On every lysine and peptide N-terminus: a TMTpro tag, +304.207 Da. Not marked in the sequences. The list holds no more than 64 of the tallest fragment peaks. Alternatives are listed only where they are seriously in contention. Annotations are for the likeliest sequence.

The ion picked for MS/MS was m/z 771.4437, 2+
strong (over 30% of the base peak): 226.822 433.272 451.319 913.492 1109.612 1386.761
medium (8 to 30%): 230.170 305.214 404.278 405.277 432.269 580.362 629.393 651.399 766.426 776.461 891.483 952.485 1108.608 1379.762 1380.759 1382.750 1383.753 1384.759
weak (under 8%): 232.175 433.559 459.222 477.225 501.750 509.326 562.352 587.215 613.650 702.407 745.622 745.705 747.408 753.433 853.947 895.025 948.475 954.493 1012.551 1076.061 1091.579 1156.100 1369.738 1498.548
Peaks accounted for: cleaved tag 305.214 | a1 405.277 | b1 433.272 | y1 451.319 | internal PVFD 459.222 | y2-H2O 562.352 | y2 580.362 | b3 629.393 | y3 651.399 | y4 766.426 | b4 776.461 | b5 891.483 | y5 913.492 | y6 1012.551 | y7 1109.612
Call: QPVFDAEK (prob. 99%)
Modified residues: only the fixed ones; Molecular formula: C58[13C]14H114N12[15N]4O20; Share of listed intensity explained: 49%; Backbone bonds with an ion: 7 of 7; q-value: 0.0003; Order taken from the database: none

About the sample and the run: Enzyme: trypsin. Analysis was carried out on Orbitrap Fusion Lumos.